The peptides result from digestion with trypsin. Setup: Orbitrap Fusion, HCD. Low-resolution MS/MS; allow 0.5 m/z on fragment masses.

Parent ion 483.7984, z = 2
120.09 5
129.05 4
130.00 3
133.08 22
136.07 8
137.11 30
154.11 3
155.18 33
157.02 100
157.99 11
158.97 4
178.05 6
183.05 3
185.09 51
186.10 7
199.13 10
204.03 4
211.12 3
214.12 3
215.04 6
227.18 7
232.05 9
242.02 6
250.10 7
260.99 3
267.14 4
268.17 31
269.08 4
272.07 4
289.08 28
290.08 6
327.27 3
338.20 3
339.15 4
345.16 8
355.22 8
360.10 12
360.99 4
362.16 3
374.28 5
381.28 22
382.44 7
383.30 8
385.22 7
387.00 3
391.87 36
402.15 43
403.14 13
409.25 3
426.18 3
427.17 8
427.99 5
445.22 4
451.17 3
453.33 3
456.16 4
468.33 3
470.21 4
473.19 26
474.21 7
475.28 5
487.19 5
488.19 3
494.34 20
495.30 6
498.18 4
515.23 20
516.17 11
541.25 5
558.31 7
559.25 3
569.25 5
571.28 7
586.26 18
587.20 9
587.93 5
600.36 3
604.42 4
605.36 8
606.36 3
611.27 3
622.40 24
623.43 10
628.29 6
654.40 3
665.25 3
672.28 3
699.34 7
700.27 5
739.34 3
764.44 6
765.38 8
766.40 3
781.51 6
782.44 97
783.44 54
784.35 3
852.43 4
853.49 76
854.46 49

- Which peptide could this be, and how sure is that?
  1) LAC[+57.0215]QLILK[+8.0142], probability 0.99

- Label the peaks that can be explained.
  {"y1": 155.18, "y2": 268.17, "y3": 381.28, "y4": 494.34, "y5": 622.40, "y6": 782.44, "y6 2+": 391.87, "y7": 853.49, "y7 2+": 427.17, "b2": 185.09, "b3": 345.16, "b4": 473.19, "b5": 586.26, "b6": 699.34, "y1-H2O": 137.11, "y5-NH3": 605.36, "y6-NH3": 765.38, "b4-NH3": 456.16, "b5-NH3": 569.25, "a2": 157.02, "y3 isotope": 382.44, "b4 isotope": 474.21, "y4 isotope": 495.30, "b5 isotope": 587.20, "y5-NH3 isotope": 606.36, "y5 isotope": 623.43, "y6-NH3 isotope": 766.40, "y6 isotope": 783.44, "y7 isotope": 854.46}

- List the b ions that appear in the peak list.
  b2, b3, b4, b5 and b6.

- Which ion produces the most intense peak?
  The peak at m/z 157.02 is assigned to a2, which represents the first 2 residues (LA), charge 1+, minus CO.

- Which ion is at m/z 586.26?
  mz=586.26; ion=b5; description=the first 5 residues (LACQL), charge 1+

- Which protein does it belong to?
  Transposon Ty2-LR2 Gag polyprotein (TY2A-LR2, P0C2J6), residues 304 to 311 (other genes whose proteins hold it: 21).